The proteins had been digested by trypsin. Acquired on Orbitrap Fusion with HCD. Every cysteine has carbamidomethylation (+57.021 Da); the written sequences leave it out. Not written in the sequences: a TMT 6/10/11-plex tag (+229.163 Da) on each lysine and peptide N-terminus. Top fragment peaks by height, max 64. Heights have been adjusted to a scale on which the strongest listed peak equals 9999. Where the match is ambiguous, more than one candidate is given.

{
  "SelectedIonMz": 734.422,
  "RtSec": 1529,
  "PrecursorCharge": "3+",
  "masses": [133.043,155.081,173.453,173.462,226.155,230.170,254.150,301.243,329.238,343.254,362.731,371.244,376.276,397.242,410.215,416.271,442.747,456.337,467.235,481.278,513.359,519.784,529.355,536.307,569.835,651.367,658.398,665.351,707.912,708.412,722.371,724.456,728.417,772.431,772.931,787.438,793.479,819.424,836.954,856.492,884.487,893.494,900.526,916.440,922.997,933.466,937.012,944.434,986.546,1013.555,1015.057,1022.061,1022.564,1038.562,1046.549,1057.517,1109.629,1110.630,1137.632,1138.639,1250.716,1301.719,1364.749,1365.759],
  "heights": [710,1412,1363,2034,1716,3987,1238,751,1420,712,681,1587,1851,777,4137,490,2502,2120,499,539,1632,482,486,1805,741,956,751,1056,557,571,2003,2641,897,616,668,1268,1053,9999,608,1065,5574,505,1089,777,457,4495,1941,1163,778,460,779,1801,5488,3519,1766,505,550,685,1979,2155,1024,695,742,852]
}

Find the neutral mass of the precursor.
Mass (neutral) 2200.244 Da, computed as (m/z − 1.00728) × 3.

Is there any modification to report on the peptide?
No modifications to list.

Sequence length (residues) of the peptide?
Residue count: 13.

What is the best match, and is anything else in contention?
VSLEEIYSGCTKK [high, 99%]

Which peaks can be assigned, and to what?
y1 376.276, y6^2 569.835, y7 1301.719, y7^2 651.367, y8^2 707.912, y9^2 772.431, y10^2 836.954, y11^2 893.494, y12^2 937.012, b1 329.238, b2 416.271, b3 529.355, b4 658.398, b5 787.438, b6 900.526, y11-H2O^2 884.487, a1 301.243, precursor-H2O^3 728.417, Imm-C(cam) 133.043, intact tag 230.170, y8^2 M+1 708.412, y9^2 M+1 772.931

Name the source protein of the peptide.
DnaJ homolog subfamily B member 1 (DNAJB1, P25685), residues 170 to 182.

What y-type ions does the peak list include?
y1, y6, y7, y8, y9, y10, y11 and y12.